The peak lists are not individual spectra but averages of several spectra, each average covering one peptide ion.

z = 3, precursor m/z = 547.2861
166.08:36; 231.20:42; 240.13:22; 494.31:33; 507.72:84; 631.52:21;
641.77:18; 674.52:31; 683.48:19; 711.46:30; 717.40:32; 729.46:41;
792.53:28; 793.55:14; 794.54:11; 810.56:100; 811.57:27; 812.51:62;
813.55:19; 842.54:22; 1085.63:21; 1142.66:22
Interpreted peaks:
810.56: y7
717.40: b6
641.77: y11-H2O(2+)
811.57: y7 isotope
Candidate: THTETFLHLQN[Deamidated]GIK (confidence 0.50) / THTETFLHLQ[Deamidated]NGIK (confidence 0.05)
The doubt is over which residue is modified.

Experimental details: Source species: Zea mays. Fragmentation mode: HCD. Fragments were measured at unit resolution, so match them within 0.5 m/z.